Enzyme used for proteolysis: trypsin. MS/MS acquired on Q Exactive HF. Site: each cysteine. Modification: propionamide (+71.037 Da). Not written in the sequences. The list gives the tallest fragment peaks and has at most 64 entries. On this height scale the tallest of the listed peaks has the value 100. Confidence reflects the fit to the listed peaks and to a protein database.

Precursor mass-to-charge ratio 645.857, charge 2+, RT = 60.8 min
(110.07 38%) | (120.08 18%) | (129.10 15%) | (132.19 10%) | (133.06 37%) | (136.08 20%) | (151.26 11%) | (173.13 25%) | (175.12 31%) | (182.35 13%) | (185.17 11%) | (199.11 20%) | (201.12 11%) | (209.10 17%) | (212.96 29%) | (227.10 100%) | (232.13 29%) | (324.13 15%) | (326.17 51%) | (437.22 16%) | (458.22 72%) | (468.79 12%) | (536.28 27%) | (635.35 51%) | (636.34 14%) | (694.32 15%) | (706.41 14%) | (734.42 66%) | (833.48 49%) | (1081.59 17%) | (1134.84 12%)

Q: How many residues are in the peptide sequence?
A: A total of 12 residues.

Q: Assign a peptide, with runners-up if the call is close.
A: GHEIVVVVPEVN
Est. probability: 0.99

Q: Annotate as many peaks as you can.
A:
- y1, 133.06
- y2, 232.13
- y4, 458.22
- b3, 324.13
- b4, 437.22
- b5, 536.28
- b6, 635.35
- b7, 734.42
- b8, 833.48
- internal PE-CO, 199.11
- internal PE, 227.10
- internal VPE, 326.17
- H immonium, 110.07

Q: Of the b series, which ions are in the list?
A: b3, b4, b5, b6, b7 and b8.

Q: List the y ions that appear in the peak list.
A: y1, y2 and y4.

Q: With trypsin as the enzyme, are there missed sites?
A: None present.

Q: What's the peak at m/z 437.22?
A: Ion: b4. m/z: 437.22. Corresponds to the first 4 residues (GHEI), charge 1+.